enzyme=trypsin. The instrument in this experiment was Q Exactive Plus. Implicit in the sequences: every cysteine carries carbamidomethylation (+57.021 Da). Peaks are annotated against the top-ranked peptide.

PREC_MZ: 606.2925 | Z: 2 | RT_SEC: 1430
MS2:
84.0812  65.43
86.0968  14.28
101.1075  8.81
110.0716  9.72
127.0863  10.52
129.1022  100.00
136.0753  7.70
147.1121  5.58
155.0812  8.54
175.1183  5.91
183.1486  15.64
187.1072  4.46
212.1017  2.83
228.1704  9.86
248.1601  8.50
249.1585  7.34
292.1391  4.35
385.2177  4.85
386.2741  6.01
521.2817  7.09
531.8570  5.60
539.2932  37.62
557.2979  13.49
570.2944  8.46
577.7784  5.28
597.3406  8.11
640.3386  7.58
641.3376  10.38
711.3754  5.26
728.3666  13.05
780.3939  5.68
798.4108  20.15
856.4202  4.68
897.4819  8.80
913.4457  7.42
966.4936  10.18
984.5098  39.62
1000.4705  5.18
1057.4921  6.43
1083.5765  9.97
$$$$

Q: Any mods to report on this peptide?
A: None to report.

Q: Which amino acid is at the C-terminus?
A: Arginine (R).

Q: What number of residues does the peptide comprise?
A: Residues: 14.

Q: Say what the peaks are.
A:
175.1183 y1 +R
570.2944 y6
641.3376 y7 +A
728.3666 y8 +S
856.4202 y9 +Q
913.4457 y10 +G
1000.4705 y11 +S
1057.4921 y12 +G
577.7784 y13++ +P
155.0812 b2 +GP
212.1017 b3 +G
127.0863 a2

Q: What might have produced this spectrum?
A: GPGSGQSAGSGPPR
Confidence: 99%
Alternative assignments: none
Probable second peptide in the scan: KVSVSATPGHTK [z=2] - y1 147.1121, b2 228.1704, y2 248.1601, y3 385.2177, y5 539.2932, y6 640.3386, y7 711.3754, y8 798.4108, y10 984.5098, y11 1083.5765